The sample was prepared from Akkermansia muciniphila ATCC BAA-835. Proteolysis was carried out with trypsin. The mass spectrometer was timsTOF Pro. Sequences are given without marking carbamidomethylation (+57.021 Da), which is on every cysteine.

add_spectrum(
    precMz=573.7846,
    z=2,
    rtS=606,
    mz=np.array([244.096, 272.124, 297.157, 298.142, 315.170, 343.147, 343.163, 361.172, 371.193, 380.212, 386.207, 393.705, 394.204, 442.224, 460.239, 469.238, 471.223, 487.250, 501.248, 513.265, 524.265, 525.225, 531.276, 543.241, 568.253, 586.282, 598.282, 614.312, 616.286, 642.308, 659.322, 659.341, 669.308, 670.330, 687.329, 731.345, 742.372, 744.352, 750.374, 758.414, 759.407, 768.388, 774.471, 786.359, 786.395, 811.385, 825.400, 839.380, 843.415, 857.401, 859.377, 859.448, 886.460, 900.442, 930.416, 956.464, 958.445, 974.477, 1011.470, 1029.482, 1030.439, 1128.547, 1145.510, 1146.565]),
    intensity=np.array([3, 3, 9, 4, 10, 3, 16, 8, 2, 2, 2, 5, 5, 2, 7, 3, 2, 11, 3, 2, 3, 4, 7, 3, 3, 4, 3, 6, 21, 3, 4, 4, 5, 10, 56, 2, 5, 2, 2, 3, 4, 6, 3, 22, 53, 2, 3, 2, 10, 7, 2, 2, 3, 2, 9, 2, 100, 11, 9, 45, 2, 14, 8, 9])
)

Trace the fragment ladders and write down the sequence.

Since the precursor at m/z 573.7846 has charge 2+, its neutral mass is 1145.555 Da.

y ladder as read from the C-terminus, with water plus a proton (19.018) as the base:
y? 361.172: +342.154 = an unassigned stretch
y? 460.239: +99.067 = V
y? 531.276: +71.037 = A
y? 859.448: +328.172 = an unassigned stretch
y? 974.477: +115.029 = D
From the last y ion up to MH+: 172.08 = a gap (could be A + T, in either order)

For the b series, read from the N-terminus and start from a proton (1.007):
b? 487.250: +486.243 = an unassigned stretch
b? 616.286: +129.036 = E
b? 687.329: +71.043 = A
b? 786.395: +99.066 = V
b? 843.415: +57.020 = G
b? 958.445: +115.030 = D
b? 1029.482: +71.037 = A
Taking water and the last b ion from MH+ leaves 99.07 = V

The complement of y 859.448 lies 199.13 from b 487.250: a gap (could be A + K, in either order)

Result: (172.08 Da)D(199.13 Da)EAVGDAV, incomplete where a mass is shown.

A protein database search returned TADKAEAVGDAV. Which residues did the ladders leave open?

TA weighs 172.085, for the gap of 172.08.
KA weighs 199.132, for the gap of 199.13.
Its calculated mass is 1145.556 Da, and the precursor gives 1145.555.

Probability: 99%
Marked peaks: 361.172 -> y4; 460.239 -> y5 +V; 531.276 -> y6 +A; 859.448 -> y9 +KAE; 974.477 -> y10 +D; 487.250 -> b5; 616.286 -> b6 +E; 687.329 -> b7 +A; 786.395 -> b8 +V; 393.705 -> b8++; 843.415 -> b9 +G; 958.445 -> b10 +D; 1029.482 -> b11 +A; 343.163 -> y4-H2O; 442.224 -> y5-H2O; 513.265 -> y6-H2O; 642.308 -> y7-H2O; 956.464 -> y10-H2O; 469.238 -> b5-H2O; 598.282 -> b6-H2O; 768.388 -> b8-H2O; 825.400 -> b9-H2O; 1011.470 -> b11-H2O; 1146.565 -> p; 272.124 -> int(AEA); 371.193 -> int(AEAV)